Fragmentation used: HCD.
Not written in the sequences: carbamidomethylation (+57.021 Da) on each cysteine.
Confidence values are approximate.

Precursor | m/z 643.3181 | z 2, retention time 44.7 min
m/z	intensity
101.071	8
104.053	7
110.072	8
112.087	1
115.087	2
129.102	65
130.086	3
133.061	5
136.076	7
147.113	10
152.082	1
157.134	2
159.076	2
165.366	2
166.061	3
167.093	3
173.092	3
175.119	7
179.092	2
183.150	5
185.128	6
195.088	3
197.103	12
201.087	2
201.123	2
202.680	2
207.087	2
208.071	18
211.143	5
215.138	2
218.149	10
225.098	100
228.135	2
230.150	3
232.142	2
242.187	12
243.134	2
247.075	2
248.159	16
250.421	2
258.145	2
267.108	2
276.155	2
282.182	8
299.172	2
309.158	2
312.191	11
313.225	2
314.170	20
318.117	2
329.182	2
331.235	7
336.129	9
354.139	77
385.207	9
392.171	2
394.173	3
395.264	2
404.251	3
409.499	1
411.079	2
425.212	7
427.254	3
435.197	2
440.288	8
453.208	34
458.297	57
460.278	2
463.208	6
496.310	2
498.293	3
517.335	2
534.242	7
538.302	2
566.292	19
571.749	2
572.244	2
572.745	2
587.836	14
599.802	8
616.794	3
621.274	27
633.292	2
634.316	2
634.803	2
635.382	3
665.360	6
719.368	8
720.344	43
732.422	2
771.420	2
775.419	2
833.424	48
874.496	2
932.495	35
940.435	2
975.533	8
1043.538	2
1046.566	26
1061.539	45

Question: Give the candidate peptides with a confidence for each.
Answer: SHEVIVSAACGR
Match confidence: confident

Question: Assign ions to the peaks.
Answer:
110.07: immonium H
112.09: immonium R-NH3
159.08: SA internal
175.12: y1
197.10: a2
207.09: b2-H2O
225.10: b2
232.14: y2
258.15: VSA internal
267.11: HE internal
329.18: VSAA internal
336.13: b3-H2O
354.14: b3
392.17: y3
425.21: a4
435.20: b4-H2O
453.21: b4
463.21: y4
534.24: y5
566.29: b5
599.80: y11++
621.27: y6
634.32: parent-H2O++
634.80: parent-NH3++
665.36: b6
720.34: y7
833.42: y8
932.50: y9
1061.54: y10

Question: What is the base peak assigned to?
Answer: The ion b2 gives the peak at m/z 225.098; it corresponds to the first 2 residues (SH), charge 1+.

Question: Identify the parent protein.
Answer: Protein RCC2 (RCC2, Q9P258), residues 200 to 211.

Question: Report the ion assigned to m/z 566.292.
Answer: That's b5 at m/z 566.292, in other words the first 5 residues (SHEVI), charge 1+.

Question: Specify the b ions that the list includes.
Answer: b2, b3, b4, b5 and b6.